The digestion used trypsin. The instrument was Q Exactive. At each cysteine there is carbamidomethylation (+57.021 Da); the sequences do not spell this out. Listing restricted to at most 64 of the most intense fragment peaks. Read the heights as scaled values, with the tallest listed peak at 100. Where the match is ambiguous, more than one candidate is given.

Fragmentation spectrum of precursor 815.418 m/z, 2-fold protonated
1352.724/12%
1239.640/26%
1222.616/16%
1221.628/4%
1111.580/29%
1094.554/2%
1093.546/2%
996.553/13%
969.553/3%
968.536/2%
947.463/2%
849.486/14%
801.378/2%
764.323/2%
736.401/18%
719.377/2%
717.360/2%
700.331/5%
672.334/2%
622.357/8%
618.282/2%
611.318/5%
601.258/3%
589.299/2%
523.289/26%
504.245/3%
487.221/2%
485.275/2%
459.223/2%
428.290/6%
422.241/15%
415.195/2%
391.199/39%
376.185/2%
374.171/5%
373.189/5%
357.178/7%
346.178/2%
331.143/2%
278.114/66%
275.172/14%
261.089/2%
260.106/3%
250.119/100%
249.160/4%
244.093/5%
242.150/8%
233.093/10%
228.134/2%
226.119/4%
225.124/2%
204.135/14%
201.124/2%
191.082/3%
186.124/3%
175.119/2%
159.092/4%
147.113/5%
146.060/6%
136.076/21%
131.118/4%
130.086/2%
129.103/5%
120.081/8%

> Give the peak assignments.
* 147.113 = y1
* 204.135 = y2
* 275.172 = y3
* 422.241 = y4
* 523.289 = y5
* 622.357 = y6
* 736.401 = y7
* 849.486 = y8
* 996.553 = y9
* 1111.580 = y10
* 1239.640 = y11
* 1352.724 = y12
* 278.114 = b2
* 391.199 = b3
* 129.103 = y1-H2O
* 130.086 = y1-NH3
* 186.124 = y2-H2O
* 719.377 = y7-NH3
* 1094.554 = y10-NH3
* 1221.628 = y11-H2O
* 1222.616 = y11-NH3
* 611.318 = y11-H2O²⁺
* 260.106 = b2-H2O
* 261.089 = b2-NH3
* 373.189 = b3-H2O
* 374.171 = b3-NH3
* 764.323 = b6-NH3
* 250.119 = a2
* 201.124 = internal VT
* 228.134 = internal LN
* 242.150 = internal IQ
* 244.093 = internal QD
* 357.178 = internal IQD
* 376.185 = internal DFL
* 504.245 = internal IQDF
* 120.081 = immonium F
* 136.076 = immonium Y

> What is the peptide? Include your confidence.
NYIQDFLNVTFAGK
Certainty: 0.99